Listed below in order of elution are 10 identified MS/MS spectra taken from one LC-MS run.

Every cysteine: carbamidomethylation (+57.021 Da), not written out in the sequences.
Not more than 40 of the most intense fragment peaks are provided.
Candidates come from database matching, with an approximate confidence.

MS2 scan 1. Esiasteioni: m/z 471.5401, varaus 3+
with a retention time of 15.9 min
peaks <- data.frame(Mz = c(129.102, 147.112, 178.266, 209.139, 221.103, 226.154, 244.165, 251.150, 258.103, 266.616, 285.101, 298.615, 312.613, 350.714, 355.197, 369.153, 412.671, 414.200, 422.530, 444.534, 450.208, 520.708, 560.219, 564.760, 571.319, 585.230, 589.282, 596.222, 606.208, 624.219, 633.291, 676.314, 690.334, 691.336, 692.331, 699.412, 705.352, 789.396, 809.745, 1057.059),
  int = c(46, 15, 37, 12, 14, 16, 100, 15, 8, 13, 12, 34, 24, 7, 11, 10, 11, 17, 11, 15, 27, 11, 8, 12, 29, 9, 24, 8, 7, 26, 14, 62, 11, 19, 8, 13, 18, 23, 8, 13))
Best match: M[Oxidation]HDSHLSSEEPK
Certainty: 0.99
Also possible: none
Stretches of unproven order: D3-H5, S8-E9
Annotated peaks: [(244.165, "y2"), (676.314, "y6"), (129.102, "y1-H2O"), (450.208, "prec-CH4SO+++"), (624.219, "b5"), (589.282, "y5"), (312.613, "b5++"), (789.396, "y7"), (226.154, "y2-H2O"), (147.112, "y1"), (251.150, "HL internal"), (221.103, "b2-CH4SO"), (633.291, "y11++"), (564.760, "y10++"), (285.101, "b2"), (520.708, "b9++"), (422.530, "y11+++"), (412.671, "b7++"), (355.197, "y3-H2O"), (369.153, "b6++"), (585.230, "b10++"), (596.222, "a5"), (560.219, "b5-CH4SO"), (606.208, "b5-H2O")]

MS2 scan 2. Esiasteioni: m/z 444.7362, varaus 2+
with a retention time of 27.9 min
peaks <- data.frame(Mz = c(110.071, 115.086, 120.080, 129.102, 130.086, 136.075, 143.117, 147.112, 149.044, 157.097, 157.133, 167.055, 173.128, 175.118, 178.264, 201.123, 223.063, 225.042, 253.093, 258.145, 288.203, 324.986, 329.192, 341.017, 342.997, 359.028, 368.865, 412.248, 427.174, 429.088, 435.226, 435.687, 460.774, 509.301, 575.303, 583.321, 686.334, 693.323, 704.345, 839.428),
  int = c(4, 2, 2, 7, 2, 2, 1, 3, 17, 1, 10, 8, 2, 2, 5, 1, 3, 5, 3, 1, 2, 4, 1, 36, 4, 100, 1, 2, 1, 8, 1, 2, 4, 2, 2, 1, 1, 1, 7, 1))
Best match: AIEADIEK
Certainty: 0.90
Also possible: none
Stretches of unproven order: A1-I2, A4-E7
Annotated peaks: [(157.133, "a2"), (129.102, "y1-H2O"), (704.345, "y6"), (147.112, "y1"), (130.086, "y1-NH3"), (575.303, "y5"), (686.334, "y6-H2O"), (258.145, "y2-H2O")]

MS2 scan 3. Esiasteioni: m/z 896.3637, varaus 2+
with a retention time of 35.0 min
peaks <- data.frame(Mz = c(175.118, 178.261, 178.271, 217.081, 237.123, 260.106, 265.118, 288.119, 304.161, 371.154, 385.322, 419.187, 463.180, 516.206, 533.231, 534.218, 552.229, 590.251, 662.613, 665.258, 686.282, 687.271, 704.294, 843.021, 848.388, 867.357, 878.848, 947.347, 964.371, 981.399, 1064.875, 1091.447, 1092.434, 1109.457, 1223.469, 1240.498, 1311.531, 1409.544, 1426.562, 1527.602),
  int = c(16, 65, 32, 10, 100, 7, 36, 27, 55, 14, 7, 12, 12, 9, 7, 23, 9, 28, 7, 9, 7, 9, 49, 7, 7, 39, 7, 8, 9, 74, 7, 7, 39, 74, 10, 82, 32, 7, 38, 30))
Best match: TYTDAMQNYNGNDER
Certainty: 0.99
Also possible: none
Stretches of unproven order: T1-Y2
Annotated peaks: [(237.123, "a2"), (1240.498, "y10"), (1109.457, "y9"), (981.399, "y8"), (304.161, "y2"), (704.294, "y6"), (867.357, "y7"), (1092.434, "y9-NH3"), (1426.562, "y12"), (265.118, "b2"), (1311.531, "y11"), (1527.602, "y13"), (590.251, "y5"), (288.119, "TDA internal"), (534.218, "b5-H2O"), (175.118, "y1"), (463.180, "b4-H2O"), (419.187, "y3"), (217.081, "TD internal"), (1223.469, "y10-NH3"), (687.271, "y6-NH3"), (964.371, "y8-NH3"), (665.258, "b6-H2O"), (516.206, "y4-NH3"), (552.229, "b5"), (1409.544, "y12-NH3"), (1091.447, "y9-H2O"), (260.106, "MQ internal"), (686.282, "y6-H2O"), (533.231, "y4")]

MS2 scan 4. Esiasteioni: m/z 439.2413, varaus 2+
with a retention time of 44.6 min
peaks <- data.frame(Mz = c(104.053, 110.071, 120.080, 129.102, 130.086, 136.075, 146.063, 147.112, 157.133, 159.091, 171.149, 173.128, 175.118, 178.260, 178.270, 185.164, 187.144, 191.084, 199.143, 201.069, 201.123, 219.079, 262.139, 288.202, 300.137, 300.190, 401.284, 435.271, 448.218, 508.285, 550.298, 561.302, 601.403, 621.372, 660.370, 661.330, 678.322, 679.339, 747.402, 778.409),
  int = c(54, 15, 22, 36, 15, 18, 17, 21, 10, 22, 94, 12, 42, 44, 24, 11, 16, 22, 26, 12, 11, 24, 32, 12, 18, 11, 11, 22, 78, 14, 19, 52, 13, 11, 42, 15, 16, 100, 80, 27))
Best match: VVEDFLR
Certainty: 0.99
Also possible: none
Stretches of unproven order: none
Annotated peaks: [(679.339, "y5"), (171.149, "a2"), (175.118, "y1"), (778.409, "y6"), (199.143, "b2"), (435.271, "y3"), (120.080, "immonium F"), (550.298, "y4"), (661.330, "y5-H2O"), (288.202, "y2"), (300.190, "a3")]
Further peaks fit a co-eluting peptide: MSVIWDK [z=2] - y1 147.112, b2 219.079, y2 262.139, y3 448.218, y4 561.302, y5 660.370, y6 747.402

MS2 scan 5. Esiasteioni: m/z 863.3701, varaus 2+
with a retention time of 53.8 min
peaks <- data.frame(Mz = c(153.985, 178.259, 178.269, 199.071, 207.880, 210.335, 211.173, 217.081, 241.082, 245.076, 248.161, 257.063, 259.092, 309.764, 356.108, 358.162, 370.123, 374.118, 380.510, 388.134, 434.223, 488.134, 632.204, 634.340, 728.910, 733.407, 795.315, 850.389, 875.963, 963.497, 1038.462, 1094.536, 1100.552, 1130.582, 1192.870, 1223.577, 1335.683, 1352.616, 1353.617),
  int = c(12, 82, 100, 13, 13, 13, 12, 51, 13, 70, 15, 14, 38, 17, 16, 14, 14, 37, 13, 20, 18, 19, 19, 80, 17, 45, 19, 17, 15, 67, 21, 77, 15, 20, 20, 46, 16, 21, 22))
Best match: DEEEEMTEVSLDATK
Certainty: 0.99
Also possible: none
Stretches of unproven order: D1-E2, T7-E8, S10-L11, D12-A13, T14-K15
Annotated peaks: [(634.340, "y6"), (1094.536, "y10"), (245.076, "b2"), (963.497, "y9"), (217.081, "a2"), (1223.577, "y11"), (733.407, "y7"), (259.092, "EE internal"), (374.118, "b3"), (1353.617, "y12 M+1"), (1352.616, "y12"), (388.134, "EEE internal"), (632.204, "b5"), (434.223, "y4"), (356.108, "b3-H2O"), (248.161, "y2"), (370.123, "EEE-H2O internal"), (241.082, "EE-H2O internal")]

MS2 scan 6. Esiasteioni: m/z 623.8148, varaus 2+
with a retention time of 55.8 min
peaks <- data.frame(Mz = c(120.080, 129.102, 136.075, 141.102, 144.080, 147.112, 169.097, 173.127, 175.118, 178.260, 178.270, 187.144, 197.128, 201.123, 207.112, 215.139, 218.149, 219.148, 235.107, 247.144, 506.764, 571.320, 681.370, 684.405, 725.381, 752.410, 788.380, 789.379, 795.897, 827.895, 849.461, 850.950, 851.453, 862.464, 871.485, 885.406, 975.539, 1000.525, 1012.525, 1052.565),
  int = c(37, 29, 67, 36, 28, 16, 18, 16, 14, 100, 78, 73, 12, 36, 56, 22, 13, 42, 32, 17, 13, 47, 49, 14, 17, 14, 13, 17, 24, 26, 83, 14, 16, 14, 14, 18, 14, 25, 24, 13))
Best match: SFYPAPGPWPK
Certainty: 0.99
Also possible: none
Stretches of unproven order: S1-F2, P6-P10
Annotated peaks: [(849.461, "y8"), (136.075, "immonium Y"), (207.112, "a2"), (681.370, "y6"), (120.080, "immonium F"), (235.107, "b2"), (129.102, "y1-H2O"), (1012.525, "y9"), (147.112, "y1"), (752.410, "y7"), (506.764, "y9++")]

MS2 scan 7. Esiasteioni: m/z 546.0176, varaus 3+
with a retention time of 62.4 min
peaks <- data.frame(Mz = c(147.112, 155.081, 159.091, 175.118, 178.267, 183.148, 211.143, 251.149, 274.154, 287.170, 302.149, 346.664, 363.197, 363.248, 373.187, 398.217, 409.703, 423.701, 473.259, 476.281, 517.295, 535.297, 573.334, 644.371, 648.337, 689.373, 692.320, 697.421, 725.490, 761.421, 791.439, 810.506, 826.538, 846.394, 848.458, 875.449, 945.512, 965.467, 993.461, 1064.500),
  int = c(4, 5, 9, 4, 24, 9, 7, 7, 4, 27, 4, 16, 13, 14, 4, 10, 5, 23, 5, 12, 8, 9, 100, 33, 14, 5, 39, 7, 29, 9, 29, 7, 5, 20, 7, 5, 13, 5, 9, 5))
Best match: LAKPLSSLTPLIIAAK
Certainty: 0.90
Also possible: none
Stretches of unproven order: L1-S7, P10-A15
Annotated peaks: [(725.490, "y7"), (363.248, "y7++"), (697.421, "b7"), (810.506, "b8"), (826.538, "y8"), (147.112, "y1")]

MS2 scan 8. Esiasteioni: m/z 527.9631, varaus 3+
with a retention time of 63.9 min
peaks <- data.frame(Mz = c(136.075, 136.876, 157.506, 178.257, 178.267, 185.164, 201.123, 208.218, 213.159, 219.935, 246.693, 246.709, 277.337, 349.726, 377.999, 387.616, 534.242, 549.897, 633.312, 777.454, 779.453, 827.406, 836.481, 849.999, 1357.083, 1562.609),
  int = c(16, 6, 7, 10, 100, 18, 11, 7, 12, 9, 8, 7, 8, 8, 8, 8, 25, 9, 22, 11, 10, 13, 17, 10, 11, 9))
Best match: VLAALPAAELVQACR
Certainty: 0.90
Also possible: none
Stretches of unproven order: V1-L2, A3-E9, Q12-R15
Annotated peaks: [(534.242, "y4"), (633.312, "y5"), (185.164, "a2"), (836.481, "b9"), (213.159, "b2")]

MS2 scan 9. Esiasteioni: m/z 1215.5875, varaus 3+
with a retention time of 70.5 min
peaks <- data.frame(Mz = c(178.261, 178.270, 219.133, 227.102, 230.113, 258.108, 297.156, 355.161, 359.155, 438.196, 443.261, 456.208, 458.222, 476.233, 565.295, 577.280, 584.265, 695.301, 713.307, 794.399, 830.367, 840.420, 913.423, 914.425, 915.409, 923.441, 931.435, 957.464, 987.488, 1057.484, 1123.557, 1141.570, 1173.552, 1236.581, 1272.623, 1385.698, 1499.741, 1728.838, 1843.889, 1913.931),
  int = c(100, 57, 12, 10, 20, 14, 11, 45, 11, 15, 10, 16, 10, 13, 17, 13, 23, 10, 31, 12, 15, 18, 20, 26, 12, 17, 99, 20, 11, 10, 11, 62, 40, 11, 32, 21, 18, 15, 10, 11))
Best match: VGGTKPAGGDFGEVLNSAANASATTTEPLPEQTQESL
Certainty: 0.90
Also possible: none
Stretches of unproven order: V1-K5, P6-D10, G12-E13, S17-A19, N20-A21, S22-E27, P28-L29, P30-Q32, Q34-E35, S36-L37
Annotated peaks: [(931.435, "y8"), (1141.570, "y10"), (355.161, "PEQ internal"), (1173.552, "b13"), (1272.623, "b14"), (713.307, "PEQTQE internal"), (584.265, "PEQTQ internal"), (1385.698, "b15"), (957.464, "b21++"), (230.113, "QT internal"), (913.423, "y8-H2O"), (840.420, "b10"), (1499.741, "b16"), (565.295, "PLPEQ internal"), (456.208, "PEQT internal"), (1728.838, "b19"), (258.108, "EQ internal"), (476.233, "y4"), (577.280, "y5"), (219.133, "y2"), (987.488, "b11"), (359.155, "EQT internal"), (1123.557, "y10-H2O"), (297.156, "b4-H2O"), (1913.931, "b21"), (443.261, "b5"), (227.102, "EP internal"), (458.222, "y4-H2O")]

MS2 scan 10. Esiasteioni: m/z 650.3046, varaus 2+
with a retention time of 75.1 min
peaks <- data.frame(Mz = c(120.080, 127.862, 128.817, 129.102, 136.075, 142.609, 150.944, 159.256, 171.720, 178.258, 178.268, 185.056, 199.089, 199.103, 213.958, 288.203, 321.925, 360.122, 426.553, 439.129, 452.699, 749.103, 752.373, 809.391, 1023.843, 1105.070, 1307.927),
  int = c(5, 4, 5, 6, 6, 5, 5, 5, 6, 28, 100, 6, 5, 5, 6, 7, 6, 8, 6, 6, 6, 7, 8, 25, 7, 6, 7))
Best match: [Acetyl]-SM[Oxidation]TLGYWDIR
Certainty: 0.90
Also possible: none
Stretches of unproven order: S1-L4, Y6-D8, I9-R10
Annotated peaks: [(809.391, "y6"), (752.373, "y5"), (360.122, "b3-H2O"), (288.203, "y2"), (136.075, "immonium Y")]

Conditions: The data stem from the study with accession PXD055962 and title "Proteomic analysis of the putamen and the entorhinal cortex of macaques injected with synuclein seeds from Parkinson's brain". Baboons were injected in the striatum with small or large alpha-synuclein proteopathic seeds purified from Parkinson's disease brains to study prion-like spreading in primates. Proteomics of the putamen (local) and entorhinal cortex (distant) was performed to assess temporal and spatial responses to seed injection. The enzyme used for digestion was trypsin. Measured on Orbitrap Fusion Lumos (HCD).